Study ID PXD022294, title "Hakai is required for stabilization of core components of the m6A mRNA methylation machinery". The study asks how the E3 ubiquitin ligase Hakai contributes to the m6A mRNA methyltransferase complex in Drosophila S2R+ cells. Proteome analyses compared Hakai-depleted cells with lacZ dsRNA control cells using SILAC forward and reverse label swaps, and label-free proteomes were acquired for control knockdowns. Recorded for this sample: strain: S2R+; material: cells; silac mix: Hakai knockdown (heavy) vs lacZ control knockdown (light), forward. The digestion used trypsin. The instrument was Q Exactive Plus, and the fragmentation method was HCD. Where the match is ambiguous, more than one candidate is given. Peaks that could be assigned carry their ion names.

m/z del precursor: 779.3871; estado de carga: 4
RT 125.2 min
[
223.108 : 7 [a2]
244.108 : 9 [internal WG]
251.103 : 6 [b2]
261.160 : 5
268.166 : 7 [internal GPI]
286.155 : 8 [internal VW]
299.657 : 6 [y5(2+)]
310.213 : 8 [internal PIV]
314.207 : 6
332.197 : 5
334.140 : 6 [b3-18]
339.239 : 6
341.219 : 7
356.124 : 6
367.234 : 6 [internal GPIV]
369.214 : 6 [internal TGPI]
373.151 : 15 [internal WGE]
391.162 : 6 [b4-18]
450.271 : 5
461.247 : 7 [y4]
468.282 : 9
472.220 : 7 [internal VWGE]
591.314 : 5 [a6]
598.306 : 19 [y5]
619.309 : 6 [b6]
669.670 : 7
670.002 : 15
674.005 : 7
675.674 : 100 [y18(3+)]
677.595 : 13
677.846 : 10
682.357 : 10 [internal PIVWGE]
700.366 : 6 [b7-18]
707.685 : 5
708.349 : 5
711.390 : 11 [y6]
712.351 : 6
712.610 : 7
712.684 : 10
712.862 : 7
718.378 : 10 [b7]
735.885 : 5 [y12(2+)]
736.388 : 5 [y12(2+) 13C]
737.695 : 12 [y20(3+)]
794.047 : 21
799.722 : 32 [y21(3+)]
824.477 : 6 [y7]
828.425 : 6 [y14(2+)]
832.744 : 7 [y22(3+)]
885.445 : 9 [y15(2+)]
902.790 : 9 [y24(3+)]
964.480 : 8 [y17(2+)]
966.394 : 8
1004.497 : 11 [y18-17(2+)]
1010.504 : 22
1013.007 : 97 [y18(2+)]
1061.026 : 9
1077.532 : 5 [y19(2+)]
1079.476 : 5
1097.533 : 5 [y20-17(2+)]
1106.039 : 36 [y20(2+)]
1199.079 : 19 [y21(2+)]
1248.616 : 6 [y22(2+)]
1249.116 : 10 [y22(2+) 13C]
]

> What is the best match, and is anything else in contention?
YSTGPIVWGEPGTNGQHAFYQLIHQGTR (very strong, 99%)

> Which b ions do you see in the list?
b2, b6 and b7.

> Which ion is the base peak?
The signal at m/z 675.674 is annotated y18(3+): the last 18 residues (PGTNGQHAFYQLIHQGTR), charge 3+.

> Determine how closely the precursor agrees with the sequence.
m/z calculated: 779.3850. Resulting error: +2.7 ppm.

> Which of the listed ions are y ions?
y4, y5, y6, y7, y12, y14, y15, y17, y18, y19, y20, y21, y22 and y24.